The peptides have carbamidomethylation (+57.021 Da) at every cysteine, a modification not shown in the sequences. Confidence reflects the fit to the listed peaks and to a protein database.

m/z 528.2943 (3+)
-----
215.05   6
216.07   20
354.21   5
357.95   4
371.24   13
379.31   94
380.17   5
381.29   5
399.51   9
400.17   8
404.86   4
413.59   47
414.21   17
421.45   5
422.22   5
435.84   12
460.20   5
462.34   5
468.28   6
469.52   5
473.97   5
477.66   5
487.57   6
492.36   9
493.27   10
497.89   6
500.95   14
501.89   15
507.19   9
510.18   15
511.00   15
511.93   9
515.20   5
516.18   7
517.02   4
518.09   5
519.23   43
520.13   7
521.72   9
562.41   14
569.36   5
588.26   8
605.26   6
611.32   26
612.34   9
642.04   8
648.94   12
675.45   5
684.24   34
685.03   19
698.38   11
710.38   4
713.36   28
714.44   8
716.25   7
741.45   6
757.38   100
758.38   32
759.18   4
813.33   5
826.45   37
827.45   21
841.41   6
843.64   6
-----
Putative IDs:
1) SKPSEIALPVTDPTK, 99%
Mods: none
Formula: C70H119N17O24
Monoisotopic mass: 1581.8614 Da
Mass error: -0.2 ppm
Explained intensity: 51%
Bonds covered: 5 of 14
Precursor neutral mass: 1581.861 Da
Identified fragments:
mz,ion
216.07,b2
379.31,y7²⁺
400.17,b4
413.59,b8²⁺
435.84,y8²⁺
460.20,y4
562.41,b11²⁺
684.24,y13²⁺
713.36,b7
714.44,b7 isotope
757.38,y7
758.38,y7 isotope
826.45,b8
827.45,b8 isotope

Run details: Digestion of the proteins employed trypsin. Acquired with CID fragmentation. Fragment m/z values are accurate only to about 0.5.